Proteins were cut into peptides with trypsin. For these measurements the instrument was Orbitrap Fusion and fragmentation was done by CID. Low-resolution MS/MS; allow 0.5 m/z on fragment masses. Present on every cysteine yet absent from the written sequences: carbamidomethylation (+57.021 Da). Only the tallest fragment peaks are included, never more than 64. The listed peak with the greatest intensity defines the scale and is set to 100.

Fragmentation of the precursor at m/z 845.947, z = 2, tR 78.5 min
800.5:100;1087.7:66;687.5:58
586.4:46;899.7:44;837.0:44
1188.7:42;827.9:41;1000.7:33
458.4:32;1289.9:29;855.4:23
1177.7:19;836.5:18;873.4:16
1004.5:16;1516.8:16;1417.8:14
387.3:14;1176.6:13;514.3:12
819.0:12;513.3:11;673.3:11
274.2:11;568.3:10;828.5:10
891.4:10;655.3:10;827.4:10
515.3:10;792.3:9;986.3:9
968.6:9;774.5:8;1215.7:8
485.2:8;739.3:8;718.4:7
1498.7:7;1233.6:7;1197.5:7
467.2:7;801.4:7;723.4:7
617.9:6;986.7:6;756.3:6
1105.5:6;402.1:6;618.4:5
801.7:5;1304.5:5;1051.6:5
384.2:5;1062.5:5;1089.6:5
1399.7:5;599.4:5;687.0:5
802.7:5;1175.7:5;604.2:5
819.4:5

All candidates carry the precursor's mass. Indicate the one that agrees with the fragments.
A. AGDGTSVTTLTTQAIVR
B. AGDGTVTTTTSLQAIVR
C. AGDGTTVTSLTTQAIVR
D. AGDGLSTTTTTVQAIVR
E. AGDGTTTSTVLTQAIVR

Option E.

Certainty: 99%
Ion assignments: 274.2: y2+ | 387.3: y3+ | 458.4: y4+ | 586.4: y5+ | 687.5: y6+ | 800.5: y7+ | 899.7: y8+ | 1000.7: y9+ | 1087.7: y10+ | 1188.7: y11+ | 1289.9: y12+ | 402.1: b5+ | 604.2: b7+ | 792.3: b9+ | 891.4: b10+ | 1004.5: b11+ | 1105.5: b12+ | 1233.6: b13+ | 1417.8: b15+ | 1516.8: b16+ | 568.3: y5-H2O+ | 687.0: y13-H2O++ | 384.2: b5-H2O+ | 485.2: b6-H2O+ | 673.3: b8-H2O+ | 774.5: b9-H2O+ | 873.4: b10-H2O+ | 1215.7: b13-H2O+ | 1399.7: b15-H2O+ | 1498.7: b16-H2O+ | 837.0: precursor-H2O++ | 801.4: y7+ isotope